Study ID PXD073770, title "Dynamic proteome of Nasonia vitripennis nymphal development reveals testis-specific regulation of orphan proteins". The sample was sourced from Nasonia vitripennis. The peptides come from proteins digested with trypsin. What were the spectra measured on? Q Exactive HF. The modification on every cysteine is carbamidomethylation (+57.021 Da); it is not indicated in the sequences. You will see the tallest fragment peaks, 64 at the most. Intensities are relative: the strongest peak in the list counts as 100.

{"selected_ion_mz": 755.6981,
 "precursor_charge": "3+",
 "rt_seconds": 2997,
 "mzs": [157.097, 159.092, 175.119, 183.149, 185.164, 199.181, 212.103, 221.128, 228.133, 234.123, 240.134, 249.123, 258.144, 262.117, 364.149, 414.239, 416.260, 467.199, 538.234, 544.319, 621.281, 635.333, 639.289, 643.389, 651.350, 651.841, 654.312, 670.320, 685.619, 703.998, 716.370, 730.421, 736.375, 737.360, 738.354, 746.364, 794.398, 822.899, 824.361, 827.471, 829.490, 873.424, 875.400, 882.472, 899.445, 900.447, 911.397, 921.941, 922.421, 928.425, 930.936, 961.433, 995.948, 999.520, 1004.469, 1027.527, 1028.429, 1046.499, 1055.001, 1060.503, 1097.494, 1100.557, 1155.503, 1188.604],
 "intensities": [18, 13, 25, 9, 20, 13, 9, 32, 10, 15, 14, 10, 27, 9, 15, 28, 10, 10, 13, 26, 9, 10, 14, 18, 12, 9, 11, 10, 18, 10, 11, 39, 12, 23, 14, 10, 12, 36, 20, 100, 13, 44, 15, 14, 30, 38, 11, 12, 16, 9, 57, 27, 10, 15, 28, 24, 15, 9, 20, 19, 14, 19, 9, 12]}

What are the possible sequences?
GVTFDTGGNDIKVSHGMVGMSR, 0.98

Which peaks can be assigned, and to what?
m/z 930.936: y18(2+)
m/z 873.424: y17(2+)
m/z 822.899: y16(2+)
m/z 1004.469: y19(2+)
m/z 961.433: y9
m/z 258.144: b3
m/z 175.119: y1
m/z 1055.001: y20(2+)
m/z 1060.503: y10
m/z 157.097: b2
m/z 922.421: y18-NH3(2+)
m/z 364.149: int(TFD)
m/z 240.134: b3-H2O
m/z 921.941: y18-H2O(2+)
m/z 1188.604: y11
m/z 794.398: y15(2+)
m/z 651.350: y12(2+)
m/z 995.948: y19-NH3(2+)
m/z 621.281: b6
m/z 928.425: b19-NH3(2+)

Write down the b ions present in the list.
b2, b3 and b6.

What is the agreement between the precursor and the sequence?
Computed m/z 755.6965, giving +2.1 ppm error.